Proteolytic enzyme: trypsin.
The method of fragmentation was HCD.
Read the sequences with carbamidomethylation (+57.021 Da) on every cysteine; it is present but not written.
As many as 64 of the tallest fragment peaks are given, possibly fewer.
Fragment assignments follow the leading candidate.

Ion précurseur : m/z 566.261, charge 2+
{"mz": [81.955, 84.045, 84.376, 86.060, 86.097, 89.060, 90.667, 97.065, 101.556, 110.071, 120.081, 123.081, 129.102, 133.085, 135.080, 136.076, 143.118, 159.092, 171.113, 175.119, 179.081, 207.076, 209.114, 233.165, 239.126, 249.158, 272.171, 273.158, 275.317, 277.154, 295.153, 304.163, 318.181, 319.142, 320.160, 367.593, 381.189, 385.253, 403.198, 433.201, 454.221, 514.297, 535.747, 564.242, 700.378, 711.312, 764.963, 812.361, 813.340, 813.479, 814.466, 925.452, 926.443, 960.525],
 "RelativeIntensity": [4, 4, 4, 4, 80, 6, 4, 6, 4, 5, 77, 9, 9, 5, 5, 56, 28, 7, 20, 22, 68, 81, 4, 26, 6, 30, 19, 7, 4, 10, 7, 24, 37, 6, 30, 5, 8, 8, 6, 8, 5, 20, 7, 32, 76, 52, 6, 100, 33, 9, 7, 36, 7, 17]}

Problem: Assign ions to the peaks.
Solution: 84.045 = imm. E-H2O, 86.097 = imm. L/I, 120.081 = imm. F, 136.076 = imm. Y, 175.119 = y1+, 179.081 = a1+, 207.076 = b1+, 304.163 = y2+, 320.160 = b2+, 403.198 = b3-H2O+, 433.201 = y3+, 454.221 = y7-H2O++, 564.242 = y4+, 711.312 = y5+, 812.361 = y6+, 925.452 = y7+

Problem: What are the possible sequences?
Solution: (carb)-YLTFMEER - 99%